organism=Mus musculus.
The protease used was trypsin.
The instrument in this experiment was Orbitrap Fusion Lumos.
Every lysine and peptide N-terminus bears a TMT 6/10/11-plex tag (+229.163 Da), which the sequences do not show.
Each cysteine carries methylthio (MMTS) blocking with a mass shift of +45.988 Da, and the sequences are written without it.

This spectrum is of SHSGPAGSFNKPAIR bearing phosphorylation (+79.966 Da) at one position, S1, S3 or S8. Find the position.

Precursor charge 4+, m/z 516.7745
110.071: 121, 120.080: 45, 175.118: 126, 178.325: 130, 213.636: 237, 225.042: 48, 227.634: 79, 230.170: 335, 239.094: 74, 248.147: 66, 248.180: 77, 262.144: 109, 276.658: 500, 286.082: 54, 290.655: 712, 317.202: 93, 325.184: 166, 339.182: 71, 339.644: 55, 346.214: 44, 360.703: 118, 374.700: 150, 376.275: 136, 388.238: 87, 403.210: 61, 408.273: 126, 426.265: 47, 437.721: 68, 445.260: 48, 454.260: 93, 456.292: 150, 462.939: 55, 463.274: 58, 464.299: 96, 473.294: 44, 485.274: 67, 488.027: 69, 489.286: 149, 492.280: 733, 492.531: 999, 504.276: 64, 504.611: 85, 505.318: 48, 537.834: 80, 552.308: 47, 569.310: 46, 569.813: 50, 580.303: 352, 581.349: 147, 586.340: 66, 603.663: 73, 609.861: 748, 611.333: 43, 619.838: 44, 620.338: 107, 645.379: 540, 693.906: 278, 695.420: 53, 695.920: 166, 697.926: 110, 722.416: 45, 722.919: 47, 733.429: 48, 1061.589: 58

Position of the modification: S3. Written out: SHS[Phospho]GPAGSFNKPAIR. With the modification on S3 there is a fit to b2++ at 227.634, b1+ at 317.202 and b2+ at 454.260; with it on S1 there is not. Localization to S3 is in line with y9++ at 609.861, y10++ at 645.379 and y11++ at 693.906; localization to S8 is not.

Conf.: 99%
Peak annotations: y1+ (175.12); y4+ (456.29); y6++ (464.30); y7++ (537.83); y8++ (581.35); y9++ (609.86); y10++ (645.38); y11++ (693.91); y11+++ (462.94); y12++ (722.42); b1+ (317.20); b2+ (454.26); b2++ (227.63); b4++ (339.64); b3-H3PO4++ (262.14); b4-H3PO4+ (580.30); b4-H3PO4++ (290.66); b5-H3PO4++ (339.18); b6-H3PO4++ (374.70); b7-H3PO4++ (403.21); a2+ (426.27); precursor-H3PO4++++ (492.28); H immonium (110.07); F immonium (120.08); whole tag (230.17); y11+++ M+1 (463.27); precursor-H3PO4++++ M+1 (492.53); y12++ M+1 (722.92)